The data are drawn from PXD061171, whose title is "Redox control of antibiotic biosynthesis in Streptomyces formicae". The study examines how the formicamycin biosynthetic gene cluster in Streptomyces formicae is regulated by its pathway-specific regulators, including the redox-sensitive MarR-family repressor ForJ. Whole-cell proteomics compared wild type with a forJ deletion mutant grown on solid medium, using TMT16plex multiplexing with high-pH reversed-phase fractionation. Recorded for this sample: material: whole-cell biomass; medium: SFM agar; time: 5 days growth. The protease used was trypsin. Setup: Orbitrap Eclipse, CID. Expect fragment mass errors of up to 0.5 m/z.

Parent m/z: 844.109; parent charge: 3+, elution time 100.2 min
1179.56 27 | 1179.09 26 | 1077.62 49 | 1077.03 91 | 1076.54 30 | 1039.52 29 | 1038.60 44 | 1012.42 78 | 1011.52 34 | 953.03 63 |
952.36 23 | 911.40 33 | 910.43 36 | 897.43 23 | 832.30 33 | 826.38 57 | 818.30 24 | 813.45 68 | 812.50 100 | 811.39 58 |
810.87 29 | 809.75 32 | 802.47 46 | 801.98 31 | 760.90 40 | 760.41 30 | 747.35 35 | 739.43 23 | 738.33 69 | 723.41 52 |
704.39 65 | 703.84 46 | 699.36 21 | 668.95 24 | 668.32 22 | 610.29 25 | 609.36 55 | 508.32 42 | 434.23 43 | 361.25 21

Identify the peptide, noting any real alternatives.
* [+304.2071]-EPPALPEPEAALTATETFWR [99%]

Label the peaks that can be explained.
y2 361.25
y3 508.32
y4 609.36
y5 738.33
y7 910.43
y8 1011.52
y13++ 747.35
y14++ 811.39
b1 434.23
b4 699.36
b5 812.50
b7 1038.60
b10++ 668.32
b11++ 703.84
b12++ 760.90
b15++ 897.43
b17++ 1012.42
b19++ 1179.09
b13-H2O++ 801.98
b18-H2O++ 1076.54
y17++ or b16-H2O++ 952.36
y4 13C 610.29
y5 13C 739.43
b5 13C 813.45
b7 13C 1039.52

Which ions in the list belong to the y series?
y2, y3, y4, y5, y7, y8, y13 and y14.

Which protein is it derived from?
Trehalase (KY5_1677, A0A291Q5C8), residues 191 to 210.